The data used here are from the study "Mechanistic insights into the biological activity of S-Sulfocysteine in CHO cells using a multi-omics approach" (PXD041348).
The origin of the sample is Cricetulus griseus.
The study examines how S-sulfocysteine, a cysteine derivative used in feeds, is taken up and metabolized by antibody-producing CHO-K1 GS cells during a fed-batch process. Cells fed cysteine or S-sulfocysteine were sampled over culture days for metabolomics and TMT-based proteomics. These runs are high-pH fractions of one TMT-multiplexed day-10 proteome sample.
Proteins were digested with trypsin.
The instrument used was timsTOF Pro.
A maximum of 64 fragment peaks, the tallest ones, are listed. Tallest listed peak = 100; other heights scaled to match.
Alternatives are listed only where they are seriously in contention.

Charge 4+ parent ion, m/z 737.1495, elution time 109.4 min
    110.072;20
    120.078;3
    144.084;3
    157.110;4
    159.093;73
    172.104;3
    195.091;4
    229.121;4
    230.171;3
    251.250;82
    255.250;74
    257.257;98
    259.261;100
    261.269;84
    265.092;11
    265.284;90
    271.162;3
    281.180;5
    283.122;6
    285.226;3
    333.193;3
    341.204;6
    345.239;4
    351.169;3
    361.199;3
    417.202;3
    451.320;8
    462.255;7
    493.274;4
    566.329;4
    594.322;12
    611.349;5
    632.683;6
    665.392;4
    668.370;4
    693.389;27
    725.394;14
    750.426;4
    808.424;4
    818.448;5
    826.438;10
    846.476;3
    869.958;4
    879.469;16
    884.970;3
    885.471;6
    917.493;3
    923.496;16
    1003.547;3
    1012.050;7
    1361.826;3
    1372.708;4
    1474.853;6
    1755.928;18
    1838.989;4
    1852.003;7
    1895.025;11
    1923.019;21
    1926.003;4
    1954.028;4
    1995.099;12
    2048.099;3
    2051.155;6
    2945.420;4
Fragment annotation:
y1 +K[TMTpro]: 451.320
y2 +C[Carbamidomethyl]: 611.349
y3 +G: 668.370
y4 +G: 725.394
y5 +T: 826.438
y6 +P: 923.496
y6^2: 462.255
y14^2: 884.970
y16 +NA: 1954.028
y20^3: 818.448
b2 +[TMTpro]-MG: 493.274
b3 +T: 594.322
b4 +V: 693.389
b5 +W: 879.469
b13: 1755.928
b16^2 +PAV: 1012.050
y5-H2O: 808.424
b13-NH3^2: 869.958
b16-NH3^2: 1003.547
a3: 566.329
a4: 665.392
H immonium: 110.072
W immonium: 159.093
y14^2 13C: 885.471
First choice: [TMTpro]-MGTVWINAHGLRDPAVPTGGC[Carbamidomethyl]K[TMTpro] - 99%
Elemental formula: C117[13C]14H211N33[15N]4O35S2; Bonds covered: 13 of 21; Source protein: Aldehyde dehydrogenase family 16 member A1 (Aldh16a1, G3I000); Protein positions: 447-468; Organism: Cricetulus griseus; Order not fixed by the main ion series: M1-G2, N7-A8, H9-D13, P14-V16